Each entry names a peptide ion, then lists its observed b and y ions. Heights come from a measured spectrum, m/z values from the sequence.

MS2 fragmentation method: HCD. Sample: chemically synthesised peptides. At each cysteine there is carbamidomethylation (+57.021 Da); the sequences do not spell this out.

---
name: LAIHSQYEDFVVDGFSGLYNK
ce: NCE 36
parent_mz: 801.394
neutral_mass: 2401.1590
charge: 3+
mass: [147.113, 185.128, 261.156, 424.219, 435.271, 529.251, 594.325, 650.362, 681.357, 813.425, 885.446, 942.468, 1000.473, 1057.495, 1099.542, 1204.563]
h: [46, 24, 41, 33, 29, 16, 14, 31, 31, 28, 16, 11, 61, 100, 16, 41]
annotation: ["y_1", "b_2", "y_2", "y_3", "b_4", "b_9^2+", "y_5", "b_6", "y_6", "b_7", "y_8", "b_8", "y_9", "b_9", "y_10", "b_10"]

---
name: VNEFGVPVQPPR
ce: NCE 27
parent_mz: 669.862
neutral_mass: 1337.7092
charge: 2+
mass: [175.119, 214.119, 272.172, 343.161, 347.206, 369.224, 490.230, 497.283, 547.251, 596.352, 646.320, 693.404, 743.372, 792.473, 849.494, 970.499, 996.562, 1125.605]
h: [1, 10, 1, 15, 3, 16, 2, 3, 9, 1, 8, 100, 1, 5, 27, 1, 16, 7]
annotation: ["y_1", "b_2", "y_2", "b_3", "y_6^2+", "y_3", "b_4", "y_4", "b_5", "y_5", "b_6", "y_6", "b_7", "y_7", "y_8", "b_9", "y_9", "y_10"]

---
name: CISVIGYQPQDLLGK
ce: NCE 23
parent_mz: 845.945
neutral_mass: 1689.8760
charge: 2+
mass: [147.113, 204.134, 274.122, 317.218, 361.154, 430.302, 460.222, 573.307, 616.338, 630.328, 665.872, 709.388, 770.441, 793.391, 898.499, 921.450, 1061.563, 1118.584, 1231.668, 1330.737, 1374.672, 1417.769, 1487.756, 1544.778]
h: [2, 13, 23, 4, 12, 3, 20, 22, 5, 7, 2, 5, 43, 6, 18, 13, 23, 100, 54, 6, 5, 34, 7, 2]
annotation: ["y_1", "y_2", "b_2", "y_3", "b_3", "y_4", "b_4", "b_5", "y_11^2+", "b_6", "y_12^2+", "y_13^2+", "y_7", "b_7", "y_8", "b_8", "y_9", "y_10", "y_11", "y_12", "b_12", "y_13", "b_13", "b_14"]

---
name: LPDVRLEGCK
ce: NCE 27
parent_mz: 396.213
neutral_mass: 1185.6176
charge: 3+
mass: [147.113, 211.144, 291.174, 307.143, 326.171, 364.165, 381.700, 431.234, 440.748, 488.748, 493.208, 537.274, 581.341, 606.292, 762.393, 861.461, 976.488]
h: [6, 1, 1, 1, 1, 4, 1, 42, 1, 28, 1, 100, 1, 1, 1, 1, 1]
annotation: ["y_1", "b_2", "b_5^2+", "y_2", "b_3", "y_3", "y_6^2+", "y_7^2+", "b_8^2+", "y_8^2+", "y_4", "y_9^2+", "b_5", "y_5", "y_6", "y_7", "y_8"]

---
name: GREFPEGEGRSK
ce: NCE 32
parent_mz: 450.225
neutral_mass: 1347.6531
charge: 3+
mass: [147.113, 172.090, 214.130, 224.137, 234.145, 245.624, 288.659, 294.150, 317.169, 343.172, 358.672, 387.182, 390.246, 430.217, 447.267, 490.241, 503.751, 576.310, 587.294, 601.781, 633.331, 716.336, 762.374, 773.358, 859.427, 902.400]
h: [3, 1, 6, 3, 2, 1, 2, 20, 9, 23, 2, 1, 1, 6, 27, 100, 1, 10, 1, 2, 59, 8, 18, 6, 3, 1]
annotation: ["y_1", "b_3^2+", "b_2", "y_4^2+", "y_2", "b_4^2+", "y_5^2+", "b_5^2+", "y_6^2+", "b_3", "b_6^2+", "b_7^2+", "y_3", "y_8^2+", "y_4", "b_4", "y_9^2+", "y_5", "b_5", "b_11^2+", "y_6", "b_6", "y_7", "b_7", "y_8", "b_8"]

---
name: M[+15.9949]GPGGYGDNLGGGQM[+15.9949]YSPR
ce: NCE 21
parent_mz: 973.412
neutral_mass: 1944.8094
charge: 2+
mass: [175.119, 205.064, 272.172, 302.117, 359.138, 359.204, 416.160, 522.267, 579.223, 636.245, 669.302, 751.272, 765.836, 797.361, 854.383, 865.315, 871.384, 899.894, 911.404, 968.425, 978.399, 1035.420, 1081.510, 1092.442, 1149.463, 1195.552, 1277.521, 1310.579, 1367.601, 1424.557, 1530.664, 1587.686, 1674.652]
h: [2, 2, 41, 2, 9, 32, 11, 10, 20, 3, 12, 15, 3, 6, 11, 9, 100, 14, 21, 62, 26, 4, 14, 4, 2, 19, 3, 8, 30, 3, 6, 11, 7]
annotation: ["y_1", "b_2", "y_2", "b_3", "b_4", "y_3", "b_5", "y_4", "b_6", "b_7", "y_5", "b_8", "y_14^2+", "y_6", "y_7", "b_9", "y_17^2+", "y_18^2+", "y_8", "y_9", "b_10", "b_11", "y_10", "b_12", "b_13", "y_11", "b_14", "y_12", "y_13", "b_15", "y_14", "y_15", "b_17"]

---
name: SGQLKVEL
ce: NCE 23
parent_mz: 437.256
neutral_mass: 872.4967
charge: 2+
mass: [132.102, 145.061, 261.145, 273.119, 307.187, 360.213, 365.229, 371.708, 386.203, 393.740, 488.308, 514.298, 601.392, 613.367, 729.451, 742.409, 786.472]
h: [84, 41, 8, 46, 2, 8, 24, 15, 24, 7, 43, 13, 91, 45, 21, 100, 12]
annotation: ["y_1", "b_2", "y_2", "b_3", "b_6^2+", "y_3", "y_6^2+", "b_7^2+", "b_4", "y_7^2+", "y_4", "b_5", "y_5", "b_6", "y_6", "b_7", "y_7"]

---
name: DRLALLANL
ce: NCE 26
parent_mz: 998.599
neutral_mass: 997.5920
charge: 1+
mass: [272.135, 456.257, 569.341, 682.425, 753.462, 867.505, 883.572]
h: [4, 4, 4, 5, 4, 12, 100]
annotation: ["b_2", "b_4", "b_5", "b_6", "b_7", "b_8", "y_8"]

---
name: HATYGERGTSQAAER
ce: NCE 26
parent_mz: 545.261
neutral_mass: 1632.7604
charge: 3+
mass: [175.119, 209.103, 310.151, 488.252, 581.284, 594.773, 630.292, 661.326, 662.816, 665.810, 713.339, 730.332, 748.858]
h: [7, 41, 4, 4, 7, 3, 3, 3, 13, 3, 100, 11, 61]
annotation: ["y_1", "b_2", "b_3", "y_9^2+", "y_11^2+", "b_11^2+", "b_12^2+", "y_6", "y_12^2+", "b_13^2+", "y_13^2+", "b_14^2+", "y_14^2+"]

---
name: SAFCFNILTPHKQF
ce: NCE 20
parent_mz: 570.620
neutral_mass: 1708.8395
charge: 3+
mass: [159.076, 166.086, 280.153, 294.145, 306.145, 328.679, 379.203, 422.240, 435.745, 466.175, 492.287, 549.309, 559.299, 613.244, 622.843, 656.352, 702.858, 708.858, 727.287, 757.399, 772.888, 776.392, 811.911, 870.483, 983.567, 1054.503, 1097.610, 1244.679]
h: [36, 2, 1, 2, 11, 7, 11, 3, 2, 5, 2, 9, 2, 1, 38, 15, 62, 1, 2, 10, 1, 100, 3, 4, 1, 1, 1, 1]
annotation: ["b_2", "y_1", "y_4^2+", "y_2", "b_3", "y_5^2+", "y_6^2+", "y_3", "y_7^2+", "b_4", "y_8^2+", "y_9^2+", "y_4", "b_5", "y_10^2+", "y_5", "y_11^2+", "b_12^2+", "b_6", "y_6", "b_13^2+", "y_12^2+", "y_13^2+", "y_7", "y_8", "b_9", "y_9", "y_10"]

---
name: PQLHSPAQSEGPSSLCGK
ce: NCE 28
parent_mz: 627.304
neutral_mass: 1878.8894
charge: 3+
mass: [147.113, 204.134, 226.119, 364.165, 366.195, 374.687, 403.197, 430.225, 473.741, 476.262, 477.249, 538.262, 563.294, 564.281, 566.773, 615.299, 651.313, 659.309, 702.331, 731.383, 748.366, 805.387, 859.442, 934.430, 1021.462, 1132.538]
h: [28, 21, 23, 22, 13, 39, 28, 66, 20, 16, 11, 72, 28, 27, 36, 20, 25, 39, 13, 33, 73, 100, 24, 27, 39, 12]
annotation: ["y_1", "y_2", "b_2", "y_3", "b_7^2+", "y_7^2+", "y_8^2+", "b_8^2+", "b_9^2+", "b_4", "y_4", "b_10^2+", "b_5", "y_5", "b_11^2+", "b_12^2+", "y_6", "y_13^2+", "b_14^2+", "b_7", "y_7", "y_8", "b_8", "y_9", "y_10", "b_11"]

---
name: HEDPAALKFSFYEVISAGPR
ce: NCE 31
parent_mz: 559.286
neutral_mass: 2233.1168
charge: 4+
mass: [175.119, 244.135, 272.172, 300.677, 329.193, 400.230, 487.262, 548.775, 600.346, 612.305, 622.309, 699.415, 703.841, 768.362, 817.896, 874.438]
h: [3, 3, 3, 6, 24, 26, 100, 2, 40, 2, 10, 8, 8, 33, 21, 1]
annotation: ["y_1", "y_5^2+", "y_2", "y_6^2+", "y_3", "y_4", "y_5", "b_10^2+", "y_6", "b_16^3+", "b_11^2+", "y_7", "b_12^2+", "b_13^2+", "b_14^2+", "b_15^2+"]